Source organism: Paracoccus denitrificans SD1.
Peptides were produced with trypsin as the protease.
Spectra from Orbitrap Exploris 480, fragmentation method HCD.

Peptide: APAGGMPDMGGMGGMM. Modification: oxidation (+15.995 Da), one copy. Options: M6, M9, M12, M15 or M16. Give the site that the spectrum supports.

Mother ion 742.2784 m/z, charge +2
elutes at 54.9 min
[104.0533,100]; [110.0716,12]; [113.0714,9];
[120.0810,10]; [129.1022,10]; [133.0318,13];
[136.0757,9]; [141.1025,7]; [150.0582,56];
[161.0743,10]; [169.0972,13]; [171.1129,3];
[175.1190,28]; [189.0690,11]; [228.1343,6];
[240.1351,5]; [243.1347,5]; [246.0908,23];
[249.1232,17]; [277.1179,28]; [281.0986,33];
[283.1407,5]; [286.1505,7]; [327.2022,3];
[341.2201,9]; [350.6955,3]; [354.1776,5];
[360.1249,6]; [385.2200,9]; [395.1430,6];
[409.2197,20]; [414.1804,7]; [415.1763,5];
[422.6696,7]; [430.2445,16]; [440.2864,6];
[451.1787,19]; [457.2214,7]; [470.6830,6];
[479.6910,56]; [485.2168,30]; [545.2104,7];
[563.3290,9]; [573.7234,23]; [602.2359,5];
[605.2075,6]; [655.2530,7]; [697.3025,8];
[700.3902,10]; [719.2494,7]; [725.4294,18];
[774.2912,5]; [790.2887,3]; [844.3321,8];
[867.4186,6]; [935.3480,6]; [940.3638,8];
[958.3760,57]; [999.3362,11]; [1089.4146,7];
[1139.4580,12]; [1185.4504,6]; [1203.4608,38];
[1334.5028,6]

The residue carrying it is M9: APAGGMPDM[Oxidation]GGMGGMM. The ion evidence from b6 at 485.2168, b8 at 697.3025 and y10 at 999.3362 matches a modified M9 and not a modification on M6. Evidence: b9 at 844.3321 and b11 at 958.3760. Fits M9. Does not fit M12. Judged by y2 at 281.0986, b11 at 958.3760 and b14 at 1203.4608, the fit is to M9 and not to M15.

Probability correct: 0.95
Interpreted peaks: 104.05: imm. M, 141.10: a2, 150.06: y1, 161.07: internal GM-CO, 169.10: b2, 189.07: internal GM, 240.14: b3, 246.09: internal GGM, 281.10: y2, 283.14: internal PAGG, 354.18: b5, 360.12: internal PDM[Oxidation], 395.14: y4, 414.18: internal PAGGM, 457.22: a6, 485.22: b6, 605.21: internal PDM[Oxidation]GGM, 697.30: b8, 844.33: b9, 935.35: y10-CH4SO, 940.36: b11-H2O, 958.38: b11, 999.34: y10, 1089.41: b12, 1139.46: b14-CH4SO, 1185.45: b14-H2O, 1203.46: b14, 1334.50: b15